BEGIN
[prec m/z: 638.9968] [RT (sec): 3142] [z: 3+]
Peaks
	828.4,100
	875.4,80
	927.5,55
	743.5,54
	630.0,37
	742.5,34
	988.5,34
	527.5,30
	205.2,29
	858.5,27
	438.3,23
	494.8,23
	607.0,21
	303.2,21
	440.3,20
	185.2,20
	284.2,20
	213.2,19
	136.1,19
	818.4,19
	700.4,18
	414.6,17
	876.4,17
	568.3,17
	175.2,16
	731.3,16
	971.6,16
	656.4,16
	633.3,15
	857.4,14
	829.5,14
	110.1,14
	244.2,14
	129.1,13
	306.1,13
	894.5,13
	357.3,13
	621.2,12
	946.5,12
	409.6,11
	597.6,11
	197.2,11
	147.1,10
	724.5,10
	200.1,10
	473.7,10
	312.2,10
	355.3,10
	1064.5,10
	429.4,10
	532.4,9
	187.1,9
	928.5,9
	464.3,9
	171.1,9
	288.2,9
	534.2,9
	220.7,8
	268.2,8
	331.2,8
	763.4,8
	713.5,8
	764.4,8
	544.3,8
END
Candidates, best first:
#1 RVASIEGDVLGSYQHGAR, probability 0.50
#2 RVASLEGDVLGSYQHGAR, probability 0.50
The sequence fits with Ile and with Leu.
Peak assignments for the first candidate: 175.2 y1; 303.2 y3; 440.3 y4; 220.7 y4^2; 568.3 y5; 731.3 y6; 818.4 y7; 875.4 y8; 438.3 y8^2; 988.5 y9; 494.8 y9^2; 544.3 y10^2; 527.5 b5; 656.4 b6; 713.5 b7; 828.4 b8; 927.5 b9; 464.3 b9^2; 857.4 y8-H2O; 858.5 y8-NH3; 742.5 y14-H2O^2; 633.3 p-H2O^3; 110.1 H immonium; 136.1 Y immonium; 829.5 b8 13C; 876.4 y8 13C; 928.5 b9 13C

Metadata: The sample: organism: Salmonella enterica serovar Typhimurium; material: cells; medium: M9CA medium with glucose. The peptides come from proteins digested with trypsin. Measurements were performed with Orbitrap Fusion Lumos as the instrument. Expect fragment mass errors of up to 0.5 m/z.